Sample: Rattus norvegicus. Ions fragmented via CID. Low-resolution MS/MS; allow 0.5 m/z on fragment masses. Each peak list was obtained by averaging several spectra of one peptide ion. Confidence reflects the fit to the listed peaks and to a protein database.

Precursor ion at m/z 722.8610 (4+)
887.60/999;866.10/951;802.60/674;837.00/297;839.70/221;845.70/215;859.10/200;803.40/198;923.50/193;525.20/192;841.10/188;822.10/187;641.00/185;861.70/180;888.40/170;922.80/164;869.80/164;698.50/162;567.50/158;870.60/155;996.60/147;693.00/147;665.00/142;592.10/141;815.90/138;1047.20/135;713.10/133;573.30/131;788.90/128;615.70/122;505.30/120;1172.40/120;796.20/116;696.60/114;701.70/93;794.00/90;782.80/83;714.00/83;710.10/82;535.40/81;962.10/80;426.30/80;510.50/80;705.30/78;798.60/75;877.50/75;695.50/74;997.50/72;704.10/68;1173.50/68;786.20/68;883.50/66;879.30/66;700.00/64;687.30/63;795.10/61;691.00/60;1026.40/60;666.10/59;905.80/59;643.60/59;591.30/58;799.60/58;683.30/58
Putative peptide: AGLLAVSALTFAGLC[Carbamidomethyl]YFNYHDVGIC[Carbamidomethyl]R (near certain)
PTMs: carbamidomethylation on C15 and carbamidomethylation on C25 | Chemical formula: C131H198N34O36S2 | Explained intensity: 37%
Ion assignments:
426.30 → b5
505.30 → y4
525.20 → b6
592.10 → y14^3
641.00 → y10^2
643.60 → b14^2
683.30 → b8
698.50 → y17^3
788.90 → y20^3
802.60 → y12^2
845.70 → y22^3
859.10 → y13^2
887.60 → y14^2
922.80 → y15^2
996.60 → y16^2
1047.20 → y17^2